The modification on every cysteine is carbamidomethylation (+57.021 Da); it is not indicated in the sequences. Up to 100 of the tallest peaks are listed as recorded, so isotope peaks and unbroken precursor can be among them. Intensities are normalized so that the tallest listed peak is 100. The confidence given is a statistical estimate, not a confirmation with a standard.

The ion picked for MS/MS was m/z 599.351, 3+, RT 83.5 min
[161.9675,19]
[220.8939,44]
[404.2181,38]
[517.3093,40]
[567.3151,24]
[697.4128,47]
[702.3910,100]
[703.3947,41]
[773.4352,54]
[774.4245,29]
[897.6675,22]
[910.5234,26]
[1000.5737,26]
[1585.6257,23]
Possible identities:
1. KLEVNLVNLAGQLASAR - probable
Modified residues: none
Chemical formula: C78H138N24O24
Monoisotopic mass: 1795.0316 Da
Matched intensity: 69%
Species: Streptococcus pneumoniae
Precursor neutral mass: 1795.031 Da
Order not fixed by the main ion series: K1-L6, V7-N8, G11-Q12, A14-R17
Annotated peaks:
- y4, 404.2181
- y5, 517.3093
- y7, 702.3910
- y8, 773.4352
- b6, 697.4128
- b8, 910.5234
- b5-NH3, 567.3151
- y7 iso1, 703.3947

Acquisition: Species in the dataset: Streptococcus pneumoniae TIGR4 and Streptococcus pneumoniae D39. Cell lysates of Streptococcus pneumoniae strains TIGR4, a TIGR4 prp deletion mutant and D39 were fractionated by size-exclusion chromatography to identify an unknown protease. Protein bands from SDS-PAGE of the collected fractions were excised and identified by LC-MS/MS. Conditions of this sample: strain: D39; genotype: wild type; material: cell lysate; extract: size-exclusion fractions 4-5, >10 kDa, SDS-PAGE band. The peptides come from proteins digested with trypsin. The peptides were measured on Q Exactive HF.